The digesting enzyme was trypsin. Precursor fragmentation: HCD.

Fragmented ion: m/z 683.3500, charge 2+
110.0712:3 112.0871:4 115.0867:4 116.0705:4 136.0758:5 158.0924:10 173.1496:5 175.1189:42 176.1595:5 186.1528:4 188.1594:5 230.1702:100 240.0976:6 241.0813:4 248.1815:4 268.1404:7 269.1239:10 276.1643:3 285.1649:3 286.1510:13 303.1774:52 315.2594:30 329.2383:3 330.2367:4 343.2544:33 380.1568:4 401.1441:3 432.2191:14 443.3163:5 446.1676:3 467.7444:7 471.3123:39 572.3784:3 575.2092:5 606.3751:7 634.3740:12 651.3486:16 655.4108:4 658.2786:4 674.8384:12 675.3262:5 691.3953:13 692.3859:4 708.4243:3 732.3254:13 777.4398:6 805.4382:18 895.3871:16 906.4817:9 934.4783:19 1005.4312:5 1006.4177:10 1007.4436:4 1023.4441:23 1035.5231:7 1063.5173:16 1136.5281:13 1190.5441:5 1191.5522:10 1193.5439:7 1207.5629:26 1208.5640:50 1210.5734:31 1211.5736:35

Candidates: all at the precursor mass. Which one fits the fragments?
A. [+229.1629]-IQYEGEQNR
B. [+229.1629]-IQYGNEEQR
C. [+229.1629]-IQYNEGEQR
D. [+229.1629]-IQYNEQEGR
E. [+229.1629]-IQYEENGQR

B, which is [+229.1629]-IQYGNEEQR. b and y ions that find a matching peak: 7 for A, 13 for B, 11 for C, 7 for D and 9 for E.

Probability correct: 99%
Interpreted peaks:
- imm. R-17, 112.09
- imm. Y, 136.08
- y1-17, 158.09
- y1, 175.12
- intact tag, 230.17
- y2-18, 285.16
- y2-17, 286.15
- y2, 303.18
- a1, 315.26
- b1, 343.25
- y3, 432.22
- a2, 443.32
- b2, 471.31
- a3, 606.38
- b3, 634.37
- y5-17, 658.28
- precursor-17(2+), 674.84
- b4, 691.40
- y6, 732.33
- a5, 777.44
- b5, 805.44
- y7, 895.39
- a6, 906.48
- b6, 934.48
- y8-18, 1005.43
- y8-17, 1006.42
- y8, 1023.44
- a7, 1035.52
- b7, 1063.52